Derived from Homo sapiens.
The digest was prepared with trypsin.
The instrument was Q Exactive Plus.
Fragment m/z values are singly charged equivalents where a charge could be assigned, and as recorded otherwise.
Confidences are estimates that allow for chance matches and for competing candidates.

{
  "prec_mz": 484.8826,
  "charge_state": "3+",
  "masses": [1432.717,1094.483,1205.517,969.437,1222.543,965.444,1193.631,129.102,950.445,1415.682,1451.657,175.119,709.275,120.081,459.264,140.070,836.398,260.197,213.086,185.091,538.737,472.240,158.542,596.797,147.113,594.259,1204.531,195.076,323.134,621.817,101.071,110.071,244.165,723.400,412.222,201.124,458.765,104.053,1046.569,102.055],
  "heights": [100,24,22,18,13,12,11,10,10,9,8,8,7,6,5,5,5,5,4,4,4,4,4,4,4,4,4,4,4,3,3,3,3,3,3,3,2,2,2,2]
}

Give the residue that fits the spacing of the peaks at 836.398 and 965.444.
The interval measures 129.046 and matches glutamate (E), residue mass 129.043.

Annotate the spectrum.
- 175.119: y1 +R
- 836.398: y6
- 965.444: y7 +E
- 1094.483: y8 +E
- 1222.543: y9 +Q
- 538.737: y8-H2O²⁺
- 1204.531: y9-H2O
- 1205.517: y9-NH3
- 213.086: b2-H2O
- 102.055: a1
- 101.071: Q immonium
- 120.081: F immonium

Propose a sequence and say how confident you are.
1) ETQEENDEFRR (prob. 99%)